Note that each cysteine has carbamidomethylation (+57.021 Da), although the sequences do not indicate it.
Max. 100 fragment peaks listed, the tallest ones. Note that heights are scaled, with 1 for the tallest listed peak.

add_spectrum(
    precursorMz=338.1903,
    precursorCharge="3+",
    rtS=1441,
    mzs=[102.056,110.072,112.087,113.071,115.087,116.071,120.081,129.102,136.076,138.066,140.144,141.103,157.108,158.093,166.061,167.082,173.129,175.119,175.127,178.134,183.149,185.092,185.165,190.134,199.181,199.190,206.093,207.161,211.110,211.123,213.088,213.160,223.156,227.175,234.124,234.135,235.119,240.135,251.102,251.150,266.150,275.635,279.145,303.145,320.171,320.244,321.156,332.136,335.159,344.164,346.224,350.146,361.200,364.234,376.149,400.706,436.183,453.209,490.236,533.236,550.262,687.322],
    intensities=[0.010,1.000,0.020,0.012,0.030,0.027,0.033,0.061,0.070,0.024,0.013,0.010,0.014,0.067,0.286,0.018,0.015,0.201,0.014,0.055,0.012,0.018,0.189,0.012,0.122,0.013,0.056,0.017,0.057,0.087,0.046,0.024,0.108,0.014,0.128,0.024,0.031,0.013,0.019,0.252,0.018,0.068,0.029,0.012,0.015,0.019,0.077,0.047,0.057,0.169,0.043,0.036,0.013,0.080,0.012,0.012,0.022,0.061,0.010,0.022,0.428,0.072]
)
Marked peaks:
175.119 → y1
453.209 → y3
550.262 → y4
275.635 → y4++
687.322 → y5
344.164 → y5++
400.706 → y6++
213.160 → b2
157.108 → y1-H2O
158.093 → y1-NH3
320.171 → y2-H2O
321.156 → y2-NH3
436.183 → y3-NH3
533.236 → y4-NH3
335.159 → y5-H2O++
185.165 → a2
185.092 → internal PD-CO
199.181 → internal II-CO
213.088 → internal PD
223.156 → internal IH-CO
227.175 → internal II
235.119 → internal HP
251.150 → internal IH
350.146 → internal HPD
364.234 → internal IIH
376.149 → internal PDY
110.072 → imm H
112.087 → imm R-NH3
136.076 → imm Y
Match: VIIHPDYR (0.99)
Modified residues: none | Molecular formula: C47H73N13O12 | Calculated monoisotopic mass: 1011.5502 Da | Error: -1.1 ppm | Explained intensity: 73% | Bond coverage: 5 of 7 | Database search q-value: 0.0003

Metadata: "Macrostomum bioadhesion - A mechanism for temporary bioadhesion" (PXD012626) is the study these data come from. The sample material stems from Macrostomum lignano. Experimental condition: strain: DV1. Digestion of the proteins employed trypsin. Instrument: Q Exactive; fragmentation: HCD.